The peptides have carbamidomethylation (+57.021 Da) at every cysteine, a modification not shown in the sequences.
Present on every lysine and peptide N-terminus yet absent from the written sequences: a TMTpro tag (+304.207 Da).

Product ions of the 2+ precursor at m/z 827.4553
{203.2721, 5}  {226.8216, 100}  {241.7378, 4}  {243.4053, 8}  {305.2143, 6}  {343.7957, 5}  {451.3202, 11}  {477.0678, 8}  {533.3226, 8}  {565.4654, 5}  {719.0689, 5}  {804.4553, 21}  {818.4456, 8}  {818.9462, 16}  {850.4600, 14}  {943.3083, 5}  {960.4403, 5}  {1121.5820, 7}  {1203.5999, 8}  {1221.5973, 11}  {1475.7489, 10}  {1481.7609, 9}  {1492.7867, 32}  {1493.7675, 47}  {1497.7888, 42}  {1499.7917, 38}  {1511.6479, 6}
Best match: IDRDHMMK
Assignment confidence: fairly high
Theoretical neutral mass: 1652.8988 Da
Share of listed intensity explained: 22%
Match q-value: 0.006
Source protein: Putative methyl accepting chemotaxis protein (Bd1340, Q6MNB9)
Position in protein: 50-57
Species: Bdellovibrio bacteriovorus
Stretches of unproven order: I1-D2, R3-D4, H5-M7
Peak assignments:
y1 451.3202
y4 850.4600
y6 1121.5820
b2 533.3226
b4 804.4553
b7 1203.5999
parent-H2O²⁺ 818.4456
parent-NH3²⁺ 818.9462
cleaved tag 305.2143

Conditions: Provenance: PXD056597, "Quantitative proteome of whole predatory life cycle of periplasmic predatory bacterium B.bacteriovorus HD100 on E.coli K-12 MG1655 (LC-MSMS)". Source species: Bdellovibrio bacteriovorus HD100. The sample: strain: HD100 and K-12 MG1655; material: cell pellet; genotype: wild type; medium: Ca/HEPES buffer. The proteins were cleaved with trypsin. Data were collected on Orbitrap Fusion Lumos.